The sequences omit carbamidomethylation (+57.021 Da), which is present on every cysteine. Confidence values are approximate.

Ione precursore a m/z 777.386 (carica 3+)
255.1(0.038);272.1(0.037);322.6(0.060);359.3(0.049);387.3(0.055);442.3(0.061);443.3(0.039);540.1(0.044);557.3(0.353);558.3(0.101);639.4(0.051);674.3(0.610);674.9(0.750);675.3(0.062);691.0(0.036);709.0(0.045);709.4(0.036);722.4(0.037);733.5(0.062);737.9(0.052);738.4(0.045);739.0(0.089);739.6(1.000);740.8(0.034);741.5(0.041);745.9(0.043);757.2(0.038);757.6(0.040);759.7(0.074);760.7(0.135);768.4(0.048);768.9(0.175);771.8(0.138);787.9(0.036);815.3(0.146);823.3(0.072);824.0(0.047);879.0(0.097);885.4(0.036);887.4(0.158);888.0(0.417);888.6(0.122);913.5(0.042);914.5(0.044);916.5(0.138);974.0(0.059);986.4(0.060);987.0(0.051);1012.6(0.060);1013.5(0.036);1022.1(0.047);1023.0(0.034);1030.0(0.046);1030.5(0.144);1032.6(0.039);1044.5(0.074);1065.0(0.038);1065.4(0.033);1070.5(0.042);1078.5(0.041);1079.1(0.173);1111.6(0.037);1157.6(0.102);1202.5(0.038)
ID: DRLGDEAVGVVSTEEEREALR (very high, 99%)
PTMs: none; Cleavages seen: 10 of 20; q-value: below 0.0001; Species: Prymnesium parvum; Precursor neutral mass: 2329.136 Da; Residues the ladder does not order: L3-G4, E6-V8, S12-E18, A19-L20
Marked peaks:
- b5, 557.3
- y16^2+, 887.4
- precursor-H2O^3+, 771.8
- b5 13C, 558.3
- y20^3+, 739.0
- b4, 442.3
- b10, 1012.6
- b18^2+, 986.4
- y13^2+, 737.9
- y3, 359.3
- b9, 913.5
- b20^2+, 1078.5
- b2-NH3, 255.1
- b11, 1111.6
- b2, 272.1
- y12^2+, 709.4

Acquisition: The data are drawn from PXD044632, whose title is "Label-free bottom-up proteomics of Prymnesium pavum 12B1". organism=Prymnesium parvum. Recorded for this sample: strain: 12B1; material: lyophilized cell pellet; extract: tryptic peptides (urea/SDS lysate). Digested with trypsin. MS instrument: Orbitrap Fusion | fragmentation: CID. The fragment scans are low resolution (about ±0.5 m/z).